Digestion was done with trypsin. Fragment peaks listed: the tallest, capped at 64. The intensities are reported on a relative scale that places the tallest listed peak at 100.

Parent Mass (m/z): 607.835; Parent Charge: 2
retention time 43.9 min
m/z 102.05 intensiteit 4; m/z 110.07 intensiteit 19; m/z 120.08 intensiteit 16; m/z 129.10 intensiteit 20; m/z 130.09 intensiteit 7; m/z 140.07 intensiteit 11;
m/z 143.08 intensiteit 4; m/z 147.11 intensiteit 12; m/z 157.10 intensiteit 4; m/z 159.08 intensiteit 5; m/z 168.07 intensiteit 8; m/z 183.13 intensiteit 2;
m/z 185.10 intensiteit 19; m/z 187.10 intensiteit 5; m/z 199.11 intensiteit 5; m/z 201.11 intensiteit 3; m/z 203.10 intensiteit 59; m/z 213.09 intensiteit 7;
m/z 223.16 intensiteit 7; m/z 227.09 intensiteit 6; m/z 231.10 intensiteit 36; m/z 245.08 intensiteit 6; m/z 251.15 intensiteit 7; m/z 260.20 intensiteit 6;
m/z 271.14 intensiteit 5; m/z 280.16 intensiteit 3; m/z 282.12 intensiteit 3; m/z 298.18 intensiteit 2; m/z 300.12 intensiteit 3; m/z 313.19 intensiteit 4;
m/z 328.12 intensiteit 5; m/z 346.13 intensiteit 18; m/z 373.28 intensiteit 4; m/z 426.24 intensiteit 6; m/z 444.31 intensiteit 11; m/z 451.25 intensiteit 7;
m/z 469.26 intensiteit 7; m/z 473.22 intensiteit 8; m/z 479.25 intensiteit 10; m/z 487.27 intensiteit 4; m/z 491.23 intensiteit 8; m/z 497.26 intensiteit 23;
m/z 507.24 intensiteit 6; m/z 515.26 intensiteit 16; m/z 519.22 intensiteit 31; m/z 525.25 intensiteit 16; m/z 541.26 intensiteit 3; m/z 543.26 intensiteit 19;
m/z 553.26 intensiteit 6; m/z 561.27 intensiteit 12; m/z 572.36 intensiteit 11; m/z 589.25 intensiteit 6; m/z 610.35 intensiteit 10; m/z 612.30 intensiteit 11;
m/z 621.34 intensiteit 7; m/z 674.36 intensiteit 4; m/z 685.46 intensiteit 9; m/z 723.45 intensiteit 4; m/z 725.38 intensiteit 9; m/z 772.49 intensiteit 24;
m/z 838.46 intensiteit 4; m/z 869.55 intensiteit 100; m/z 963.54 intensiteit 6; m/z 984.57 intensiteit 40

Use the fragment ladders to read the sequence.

For precursor m/z 607.835 and charge 2+: neutral mass 1213.655 Da.

Here is the y series, read from the C-terminus and starting from water plus a proton (19.018):
y1 147.11: +128.09 = K
y2 260.20: +113.09 = L/I
y3 373.28: +113.08 = L/I
y4 444.31: +71.03 = A
y6 685.46: +241.15 = a gap (could be L/I + Q, in either order)
y7 772.49: +87.03 = S
y8 869.55: +97.06 = P
y9 984.57: +115.02 = D
Last y ion to MH+: 230.09 = a gap (could be E + T, or M + V, in either order)

b fragments, read from the N-terminus, starting with one proton (1.007):
b2 231.10: +230.09 = a gap (could be E + T, or M + V, in either order)
b3 346.13: +115.03 = D

So far the sequence reads {230.09}DPS{241.15}ALLK, with masses in place of the unread parts. L = Leu or Ile.

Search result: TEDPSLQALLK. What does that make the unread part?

- TE: calculated 230.090, observed 230.09
- LQ: calculated 241.143, observed 241.15
The peptide's calculated mass is 1213.655 Da.

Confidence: firm
Labelled peaks:
- 102.05: imm. E
- 129.10: y1-H2O
- 147.11: y1
- 203.10: a2
- 231.10: b2
- 245.08: int. ED
- 260.20: y2
- 298.18: int. PSL
- 300.12: int. DPS
- 313.19: int. LQA
- 328.12: b3-H2O
- 346.13: b3
- 373.28: y3
- 444.31: y4
- 610.35: int. PSLQAL
- 685.46: y6
- 772.49: y7
- 869.55: y8
- 984.57: y9